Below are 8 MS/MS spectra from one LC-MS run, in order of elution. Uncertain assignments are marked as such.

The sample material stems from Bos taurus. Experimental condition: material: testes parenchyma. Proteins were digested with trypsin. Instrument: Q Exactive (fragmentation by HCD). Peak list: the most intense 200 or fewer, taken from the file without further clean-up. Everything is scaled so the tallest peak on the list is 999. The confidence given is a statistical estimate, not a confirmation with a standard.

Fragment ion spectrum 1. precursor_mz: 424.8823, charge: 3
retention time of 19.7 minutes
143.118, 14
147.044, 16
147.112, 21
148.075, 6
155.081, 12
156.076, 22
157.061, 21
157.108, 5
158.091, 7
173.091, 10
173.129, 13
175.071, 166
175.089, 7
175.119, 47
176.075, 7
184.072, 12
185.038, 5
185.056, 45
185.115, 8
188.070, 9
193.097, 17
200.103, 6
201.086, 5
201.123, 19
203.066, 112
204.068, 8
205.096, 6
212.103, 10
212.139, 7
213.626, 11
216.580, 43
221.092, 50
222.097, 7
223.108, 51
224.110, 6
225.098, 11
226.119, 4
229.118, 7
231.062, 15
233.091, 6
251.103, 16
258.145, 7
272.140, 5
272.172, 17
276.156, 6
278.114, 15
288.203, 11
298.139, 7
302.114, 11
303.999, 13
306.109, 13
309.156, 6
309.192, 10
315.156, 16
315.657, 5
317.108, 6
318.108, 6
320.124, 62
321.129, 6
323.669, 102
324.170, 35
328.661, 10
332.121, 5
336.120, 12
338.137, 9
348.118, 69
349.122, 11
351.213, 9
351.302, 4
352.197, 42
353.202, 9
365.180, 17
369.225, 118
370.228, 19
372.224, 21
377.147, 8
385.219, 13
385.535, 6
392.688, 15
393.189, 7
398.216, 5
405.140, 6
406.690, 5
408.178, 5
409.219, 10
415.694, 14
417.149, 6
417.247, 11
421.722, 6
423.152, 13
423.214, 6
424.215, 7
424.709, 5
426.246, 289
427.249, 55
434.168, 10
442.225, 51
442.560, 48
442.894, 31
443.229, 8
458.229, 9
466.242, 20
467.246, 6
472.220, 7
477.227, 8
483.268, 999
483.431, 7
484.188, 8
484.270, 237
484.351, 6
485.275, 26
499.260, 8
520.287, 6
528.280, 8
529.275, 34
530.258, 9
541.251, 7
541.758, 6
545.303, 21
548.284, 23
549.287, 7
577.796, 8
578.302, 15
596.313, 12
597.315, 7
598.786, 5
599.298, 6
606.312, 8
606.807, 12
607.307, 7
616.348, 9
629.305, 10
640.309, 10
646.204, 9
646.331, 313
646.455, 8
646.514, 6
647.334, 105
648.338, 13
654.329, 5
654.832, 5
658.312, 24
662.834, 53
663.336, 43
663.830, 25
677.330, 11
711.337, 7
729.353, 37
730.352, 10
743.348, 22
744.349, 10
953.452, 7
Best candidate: RDLYEPTHGGK
Probability correct: 0.90
Alternative assignments: -
Modifications: none; Formula: C55H85N17O18; Calculated mass: 1271.6258 Da; Error: -0.6 ppm; Explained intensity: 3%; Backbone bonds with an ion: 7 of 10
Ions assigned:
147.112 y1
272.140 b2
385.219 b3
398.216 y4
499.260 y5
520.287 a4
548.284 b4
549.287 b4 M+1
578.302 y6-H2O
596.313 y6
597.315 y6 M+1
677.330 b5

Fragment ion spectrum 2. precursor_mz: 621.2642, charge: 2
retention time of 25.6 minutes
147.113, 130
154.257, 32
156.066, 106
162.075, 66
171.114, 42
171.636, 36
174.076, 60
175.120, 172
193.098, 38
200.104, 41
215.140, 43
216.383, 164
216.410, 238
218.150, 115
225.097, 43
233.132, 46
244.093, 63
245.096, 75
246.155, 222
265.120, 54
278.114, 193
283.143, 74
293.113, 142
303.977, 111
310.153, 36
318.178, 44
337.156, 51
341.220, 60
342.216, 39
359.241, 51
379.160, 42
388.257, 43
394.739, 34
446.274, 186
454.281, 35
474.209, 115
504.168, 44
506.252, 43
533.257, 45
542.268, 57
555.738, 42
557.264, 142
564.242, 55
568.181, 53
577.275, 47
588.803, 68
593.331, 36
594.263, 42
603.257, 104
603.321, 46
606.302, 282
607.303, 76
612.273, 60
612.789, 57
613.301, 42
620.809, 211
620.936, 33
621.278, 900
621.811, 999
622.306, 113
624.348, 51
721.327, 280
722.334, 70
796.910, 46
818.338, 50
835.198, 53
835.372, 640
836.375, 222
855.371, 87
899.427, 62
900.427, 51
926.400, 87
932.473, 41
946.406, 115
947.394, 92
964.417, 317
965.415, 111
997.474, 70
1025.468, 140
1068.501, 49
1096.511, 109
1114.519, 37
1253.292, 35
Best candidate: GGYENDC[Carbamidomethyl]SIAR
Probability correct: 0.99
Alternative assignments: -
Modifications: carbamidomethylation on C7; Formula: C49H76N16O20S; Calculated mass: 1240.5143 Da; Error: -0.3 ppm; Explained intensity: 37%; Backbone bonds with an ion: 9 of 10
Ions assigned:
175.120 y1
244.093 int EN
246.155 y2
265.120 int YE-CO
278.114 b3
293.113 int YE
342.216 y3-NH3
359.241 y3
446.274 y4
504.168 b5-NH3
555.738 y9-NH3^2
564.242 y9^2
606.302 y5
607.303 y5 M+1
721.327 y6
722.334 y6 M+1
818.338 y7-NH3
835.372 y7
836.375 y7 M+1
946.406 y8-H2O
947.394 y8-NH3
964.417 y8
965.415 y8 M+1
Likely interfering peptide: YFSERGDAVAK [z=2] - y1 147.113, y2 218.150, y4 388.257, b8 926.400, b9 1025.468, b10 1096.511

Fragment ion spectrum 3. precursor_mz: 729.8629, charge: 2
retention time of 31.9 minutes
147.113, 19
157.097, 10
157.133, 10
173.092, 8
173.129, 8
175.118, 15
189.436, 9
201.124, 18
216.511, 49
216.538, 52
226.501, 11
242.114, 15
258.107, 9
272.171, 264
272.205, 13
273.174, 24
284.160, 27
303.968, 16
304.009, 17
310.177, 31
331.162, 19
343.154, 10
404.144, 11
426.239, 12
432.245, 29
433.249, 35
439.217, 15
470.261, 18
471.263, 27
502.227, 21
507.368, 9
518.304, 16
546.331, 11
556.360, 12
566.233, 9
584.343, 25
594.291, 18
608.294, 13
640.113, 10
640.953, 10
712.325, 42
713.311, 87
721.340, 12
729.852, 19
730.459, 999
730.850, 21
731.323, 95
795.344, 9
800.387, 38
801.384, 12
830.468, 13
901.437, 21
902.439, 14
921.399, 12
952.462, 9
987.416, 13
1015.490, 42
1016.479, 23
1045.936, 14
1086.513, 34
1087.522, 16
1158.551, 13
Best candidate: LSTAANTGQIDDPR
Probability correct: 0.99
Alternative assignments: -
Modifications: none; Formula: C59H99N19O24; Calculated mass: 1457.7110 Da; Error: +0.1 ppm; Explained intensity: 24%; Backbone bonds with an ion: 8 of 13
Ions assigned:
173.129 a2
175.118 y1
201.124 b2
272.171 y2
273.174 y2 M+1
284.160 b3-H2O
331.162 int STAA
426.239 b5-H2O
502.227 y4
721.340 precursor-NH3^2
800.387 y7
801.384 y7 M+1
901.437 y8
902.439 y8 M+1
1015.490 y9
1086.513 y10
1087.522 y10 M+1

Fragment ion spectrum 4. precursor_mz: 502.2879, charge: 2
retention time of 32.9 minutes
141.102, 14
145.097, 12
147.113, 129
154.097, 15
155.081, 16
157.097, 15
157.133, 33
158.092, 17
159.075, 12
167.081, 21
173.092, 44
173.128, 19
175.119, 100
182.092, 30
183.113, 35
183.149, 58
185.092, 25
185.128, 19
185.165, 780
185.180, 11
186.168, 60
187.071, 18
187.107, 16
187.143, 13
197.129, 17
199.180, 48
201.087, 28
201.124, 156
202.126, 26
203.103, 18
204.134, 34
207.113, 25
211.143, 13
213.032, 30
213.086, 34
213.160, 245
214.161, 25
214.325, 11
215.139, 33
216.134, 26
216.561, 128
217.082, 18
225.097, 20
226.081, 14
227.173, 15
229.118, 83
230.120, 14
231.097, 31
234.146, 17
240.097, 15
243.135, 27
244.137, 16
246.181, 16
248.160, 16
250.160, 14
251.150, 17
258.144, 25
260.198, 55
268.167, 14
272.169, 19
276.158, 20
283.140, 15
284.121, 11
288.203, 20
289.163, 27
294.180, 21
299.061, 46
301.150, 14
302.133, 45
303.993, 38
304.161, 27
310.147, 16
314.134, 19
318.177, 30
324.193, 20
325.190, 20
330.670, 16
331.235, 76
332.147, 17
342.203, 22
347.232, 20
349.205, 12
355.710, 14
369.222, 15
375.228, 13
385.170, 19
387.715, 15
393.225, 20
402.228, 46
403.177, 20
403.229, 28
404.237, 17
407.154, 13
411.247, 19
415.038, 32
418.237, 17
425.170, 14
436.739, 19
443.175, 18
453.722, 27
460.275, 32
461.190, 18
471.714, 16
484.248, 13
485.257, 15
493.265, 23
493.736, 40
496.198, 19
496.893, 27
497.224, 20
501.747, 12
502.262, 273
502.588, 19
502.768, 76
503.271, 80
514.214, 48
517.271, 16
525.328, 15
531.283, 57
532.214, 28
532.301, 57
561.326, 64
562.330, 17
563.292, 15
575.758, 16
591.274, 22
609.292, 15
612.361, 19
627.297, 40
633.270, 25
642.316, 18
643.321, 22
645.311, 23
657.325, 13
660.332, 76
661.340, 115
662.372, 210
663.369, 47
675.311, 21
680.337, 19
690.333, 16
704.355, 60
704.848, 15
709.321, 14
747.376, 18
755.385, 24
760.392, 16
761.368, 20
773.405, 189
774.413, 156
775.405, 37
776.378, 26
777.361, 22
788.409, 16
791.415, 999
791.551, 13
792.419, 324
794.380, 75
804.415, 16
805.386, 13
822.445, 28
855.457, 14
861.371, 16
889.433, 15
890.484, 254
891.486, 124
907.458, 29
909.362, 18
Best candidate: IVETTEALK
Probability correct: 0.99
Alternative assignments: -
Modifications: none; Formula: C44H78N10O16; Calculated mass: 1002.5597 Da; Error: +1.5 ppm; Explained intensity: 55%; Backbone bonds with an ion: 8 of 8
Ions assigned:
147.113 y1
157.133 int AL-CO
173.092 int EA-CO
185.092 int TT-H2O
185.128 int AL
185.165 a2
186.168 a2 M+1
201.087 int EA
201.124 int VE-CO
202.126 int VE-CO M+1
203.103 int TT
213.086 int ET-H2O
213.160 b2
214.161 b2 M+1
229.118 int VE
230.120 int VE M+1
231.097 int ET
260.198 y2
302.133 int TEA
314.134 int ETT-H2O
324.193 b3-H2O
331.235 y3
332.147 int ETT
342.203 b3
436.739 y8-H2O^2
460.275 y4
461.190 int ETTE
561.326 y5
562.330 y5 M+1
662.372 y6
773.405 y7-H2O
774.413 y7-H2O M+1
791.415 y7
792.419 y7 M+1
890.484 y8
891.486 y8 M+1

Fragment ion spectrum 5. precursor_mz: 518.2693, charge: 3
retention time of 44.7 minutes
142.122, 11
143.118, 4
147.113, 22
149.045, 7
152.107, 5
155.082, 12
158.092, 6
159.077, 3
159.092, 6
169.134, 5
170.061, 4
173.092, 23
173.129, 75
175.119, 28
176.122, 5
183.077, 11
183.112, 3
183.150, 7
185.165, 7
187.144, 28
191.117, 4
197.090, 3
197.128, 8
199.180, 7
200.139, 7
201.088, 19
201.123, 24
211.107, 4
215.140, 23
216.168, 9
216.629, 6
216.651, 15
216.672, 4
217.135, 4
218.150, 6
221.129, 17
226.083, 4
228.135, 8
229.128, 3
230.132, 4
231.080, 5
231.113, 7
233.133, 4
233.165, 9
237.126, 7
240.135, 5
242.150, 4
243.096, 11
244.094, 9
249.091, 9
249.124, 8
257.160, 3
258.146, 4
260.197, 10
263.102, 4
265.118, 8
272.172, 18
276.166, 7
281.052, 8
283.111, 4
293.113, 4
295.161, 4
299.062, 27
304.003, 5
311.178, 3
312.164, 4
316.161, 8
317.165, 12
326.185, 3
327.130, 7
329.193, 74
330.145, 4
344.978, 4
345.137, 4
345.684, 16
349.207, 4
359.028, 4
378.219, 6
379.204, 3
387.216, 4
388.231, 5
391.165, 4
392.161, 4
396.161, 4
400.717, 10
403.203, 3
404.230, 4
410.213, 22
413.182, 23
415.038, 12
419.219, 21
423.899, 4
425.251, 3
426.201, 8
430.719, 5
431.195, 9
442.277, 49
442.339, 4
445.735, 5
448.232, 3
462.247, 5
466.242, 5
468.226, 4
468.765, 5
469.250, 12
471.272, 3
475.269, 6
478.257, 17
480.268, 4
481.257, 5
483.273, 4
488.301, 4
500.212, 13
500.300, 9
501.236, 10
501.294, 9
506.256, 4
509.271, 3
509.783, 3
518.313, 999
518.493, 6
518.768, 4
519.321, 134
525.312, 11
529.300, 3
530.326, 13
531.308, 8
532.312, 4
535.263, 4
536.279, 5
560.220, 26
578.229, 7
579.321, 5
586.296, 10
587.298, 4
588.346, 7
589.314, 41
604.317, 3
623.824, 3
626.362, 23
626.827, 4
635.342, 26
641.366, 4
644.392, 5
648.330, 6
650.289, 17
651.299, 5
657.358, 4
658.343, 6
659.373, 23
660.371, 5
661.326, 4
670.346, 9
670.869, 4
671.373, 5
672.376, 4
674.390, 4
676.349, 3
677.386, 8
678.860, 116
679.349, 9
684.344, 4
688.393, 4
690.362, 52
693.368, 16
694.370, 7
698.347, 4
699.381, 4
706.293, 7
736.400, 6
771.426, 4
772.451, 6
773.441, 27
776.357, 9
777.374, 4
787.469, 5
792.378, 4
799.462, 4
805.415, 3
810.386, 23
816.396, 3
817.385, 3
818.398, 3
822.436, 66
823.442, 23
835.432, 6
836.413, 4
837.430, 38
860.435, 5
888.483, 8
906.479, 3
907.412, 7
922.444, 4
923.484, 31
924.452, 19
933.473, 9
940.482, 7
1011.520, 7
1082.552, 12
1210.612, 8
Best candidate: VHAASINPIDVNM[Oxidation]R
Probability correct: 0.60
Alternative assignments: something else - 0.40
Ions assigned:
158.092 y1-NH3
175.119 y1
176.122 y1 M+1
379.204 b4
430.719 y7^2
448.232 b5-H2O
466.242 b5
535.263 y4
579.321 b6
586.296 y5-CH4SO
587.298 y5-CH4SO M+1
650.289 y5
676.349 b7-NH3
693.368 b7
694.370 b7 M+1
699.381 y6-CH4SO
860.435 y7
Likely interfering peptide: LTYENGVLK [z=2] - y1 147.113, b2 215.140, y2 260.197, y5 530.326, y6 659.373, b7 777.374, y7 822.436, y8 923.484

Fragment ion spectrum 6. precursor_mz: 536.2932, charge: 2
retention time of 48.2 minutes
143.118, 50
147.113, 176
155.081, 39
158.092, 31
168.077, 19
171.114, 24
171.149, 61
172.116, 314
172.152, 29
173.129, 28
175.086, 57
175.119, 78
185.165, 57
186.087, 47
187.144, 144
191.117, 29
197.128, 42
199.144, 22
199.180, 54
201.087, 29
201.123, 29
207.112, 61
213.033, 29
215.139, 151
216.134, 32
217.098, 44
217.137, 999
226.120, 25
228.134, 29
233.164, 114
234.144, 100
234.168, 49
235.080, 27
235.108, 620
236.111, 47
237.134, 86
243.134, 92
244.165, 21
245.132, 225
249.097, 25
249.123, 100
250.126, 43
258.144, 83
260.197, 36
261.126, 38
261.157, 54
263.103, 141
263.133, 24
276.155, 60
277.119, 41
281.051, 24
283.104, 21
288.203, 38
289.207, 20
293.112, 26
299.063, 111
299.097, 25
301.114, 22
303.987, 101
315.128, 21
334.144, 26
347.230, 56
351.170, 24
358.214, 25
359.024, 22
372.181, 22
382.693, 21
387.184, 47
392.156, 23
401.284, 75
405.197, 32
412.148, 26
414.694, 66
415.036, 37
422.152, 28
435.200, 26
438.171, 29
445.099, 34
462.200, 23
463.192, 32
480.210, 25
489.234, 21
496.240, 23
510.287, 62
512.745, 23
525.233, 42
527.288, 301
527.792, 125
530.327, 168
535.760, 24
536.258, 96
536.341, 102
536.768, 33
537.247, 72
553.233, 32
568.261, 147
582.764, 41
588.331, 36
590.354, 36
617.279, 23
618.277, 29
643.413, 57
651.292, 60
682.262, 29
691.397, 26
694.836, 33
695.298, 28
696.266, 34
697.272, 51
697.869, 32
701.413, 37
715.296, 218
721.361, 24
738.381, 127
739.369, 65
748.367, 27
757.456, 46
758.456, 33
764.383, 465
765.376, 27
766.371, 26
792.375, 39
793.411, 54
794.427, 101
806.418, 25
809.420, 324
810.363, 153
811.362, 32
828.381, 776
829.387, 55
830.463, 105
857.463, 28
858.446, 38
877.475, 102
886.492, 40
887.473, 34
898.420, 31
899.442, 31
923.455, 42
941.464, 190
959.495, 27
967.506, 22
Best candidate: QGENIEIIR
Probability correct: 0.90
Alternative assignments: -
Modifications: none; Formula: C45H78N14O16; Calculated mass: 1070.5720 Da; Error: -0.2 ppm; Explained intensity: 10%; Backbone bonds with an ion: 7 of 8
Ions assigned:
158.092 a2
168.077 b2-H2O
175.119 y1
186.087 b2
288.203 y2
315.128 b3
401.284 y3
412.148 b4-NH3
525.233 b5-NH3
527.288 precursor-H2O^2
527.792 precursor-H2O^2 M+1
530.327 y4
643.413 y5
757.456 y6
758.456 y6 M+1
886.492 y7
Likely interfering peptide: MILM[Oxidation]YEEK [z=2] - y1 147.113, b2 245.132, y2 276.155, b3 358.214, y3 405.197, y4 568.261, y5 715.296, y6 828.381, y7 941.464

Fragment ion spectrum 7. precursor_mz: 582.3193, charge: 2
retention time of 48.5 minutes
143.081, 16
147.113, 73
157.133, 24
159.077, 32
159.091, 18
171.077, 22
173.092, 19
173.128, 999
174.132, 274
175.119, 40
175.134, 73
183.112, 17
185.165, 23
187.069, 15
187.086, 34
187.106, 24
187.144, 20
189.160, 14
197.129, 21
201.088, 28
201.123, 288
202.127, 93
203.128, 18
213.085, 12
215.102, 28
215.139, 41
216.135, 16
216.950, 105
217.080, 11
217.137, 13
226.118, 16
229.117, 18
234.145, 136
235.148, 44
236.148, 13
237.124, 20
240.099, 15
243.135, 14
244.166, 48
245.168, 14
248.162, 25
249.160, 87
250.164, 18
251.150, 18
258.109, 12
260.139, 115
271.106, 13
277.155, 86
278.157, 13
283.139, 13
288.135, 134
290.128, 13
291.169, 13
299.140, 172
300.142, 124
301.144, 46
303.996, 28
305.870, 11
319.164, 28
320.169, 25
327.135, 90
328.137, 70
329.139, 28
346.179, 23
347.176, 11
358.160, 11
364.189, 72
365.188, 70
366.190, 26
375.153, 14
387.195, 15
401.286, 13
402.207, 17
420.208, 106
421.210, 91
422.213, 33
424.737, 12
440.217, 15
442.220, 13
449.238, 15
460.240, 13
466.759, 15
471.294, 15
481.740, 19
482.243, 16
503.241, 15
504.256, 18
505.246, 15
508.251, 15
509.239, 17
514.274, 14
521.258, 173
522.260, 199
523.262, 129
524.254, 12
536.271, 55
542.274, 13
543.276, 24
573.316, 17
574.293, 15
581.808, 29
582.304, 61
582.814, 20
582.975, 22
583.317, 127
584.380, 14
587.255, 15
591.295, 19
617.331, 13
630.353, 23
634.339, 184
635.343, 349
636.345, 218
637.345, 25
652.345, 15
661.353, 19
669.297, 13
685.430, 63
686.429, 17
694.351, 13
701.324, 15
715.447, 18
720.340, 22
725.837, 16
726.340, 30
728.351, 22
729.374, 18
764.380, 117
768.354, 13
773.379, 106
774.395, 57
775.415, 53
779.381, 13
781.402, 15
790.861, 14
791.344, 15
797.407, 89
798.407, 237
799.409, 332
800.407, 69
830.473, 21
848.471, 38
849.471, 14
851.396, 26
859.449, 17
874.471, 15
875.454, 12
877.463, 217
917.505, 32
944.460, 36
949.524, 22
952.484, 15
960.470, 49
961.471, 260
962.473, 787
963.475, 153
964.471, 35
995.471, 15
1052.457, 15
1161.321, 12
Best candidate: VDTYTLVQPK
Probability correct: 0.90
Alternative assignments: -
Modifications: none; Formula: C53H86N12O17; Calculated mass: 1162.6234 Da; Error: +0.6 ppm; Explained intensity: 5%; Backbone bonds with an ion: 7 of 9
Ions assigned:
147.113 y1
187.106 a2
215.102 b2
244.166 y2
245.168 y2 M+1
466.759 y8-NH3^2
471.294 y4
573.316 precursor-H2O^2
584.380 y5
685.430 y6
686.429 y6 M+1
774.395 b7-H2O
830.473 y7-H2O
848.471 y7
849.471 y7 M+1
949.524 y8
Likely interfering peptide: SIYYITGESK [z=2] - b2 201.123, y2 234.145, b3 364.189, y4 420.208, y5 521.258, y6 634.339, y7 797.407, b7 798.407, y8 960.470

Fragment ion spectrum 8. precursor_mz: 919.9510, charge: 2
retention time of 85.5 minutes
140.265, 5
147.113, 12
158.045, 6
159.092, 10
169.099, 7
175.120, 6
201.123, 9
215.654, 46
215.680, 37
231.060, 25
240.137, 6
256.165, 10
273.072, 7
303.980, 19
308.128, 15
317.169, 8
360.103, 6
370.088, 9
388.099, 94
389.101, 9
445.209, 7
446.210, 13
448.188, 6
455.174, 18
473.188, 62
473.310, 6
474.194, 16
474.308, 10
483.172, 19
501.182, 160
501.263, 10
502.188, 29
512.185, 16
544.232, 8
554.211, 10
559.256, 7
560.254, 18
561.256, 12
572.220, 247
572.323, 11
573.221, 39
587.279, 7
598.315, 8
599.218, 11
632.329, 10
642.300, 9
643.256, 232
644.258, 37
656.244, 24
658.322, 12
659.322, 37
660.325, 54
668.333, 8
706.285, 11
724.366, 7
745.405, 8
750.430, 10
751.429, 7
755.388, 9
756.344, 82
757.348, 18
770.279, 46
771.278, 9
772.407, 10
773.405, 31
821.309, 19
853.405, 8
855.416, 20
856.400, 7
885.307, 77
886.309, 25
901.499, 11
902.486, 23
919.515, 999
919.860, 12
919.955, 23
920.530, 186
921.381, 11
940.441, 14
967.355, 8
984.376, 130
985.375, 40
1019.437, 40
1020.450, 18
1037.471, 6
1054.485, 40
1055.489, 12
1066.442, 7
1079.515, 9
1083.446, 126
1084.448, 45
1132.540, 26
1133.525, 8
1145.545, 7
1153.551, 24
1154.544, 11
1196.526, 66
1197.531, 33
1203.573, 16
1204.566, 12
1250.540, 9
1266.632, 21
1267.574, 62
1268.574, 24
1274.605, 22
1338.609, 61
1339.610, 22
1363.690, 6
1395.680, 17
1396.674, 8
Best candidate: VSAWELVNSEYVSEAR
Probability correct: 0.90
Alternative assignments: -
Modifications: none; Formula: C81H123N21O28; Calculated mass: 1837.8846 Da; Error: +1.5 ppm; Explained intensity: 5%; Backbone bonds with an ion: 8 of 15
Ions assigned:
159.092 imm(W)
169.099 b2-H2O
175.120 y1
240.137 b3-H2O
445.209 y4-NH3
724.366 y6
853.405 y7
919.955 precursor^2
940.441 y8
1054.485 y9
1055.489 y9 M+1
1153.551 y10
1266.632 y11
1395.680 y12
1396.674 y12 M+1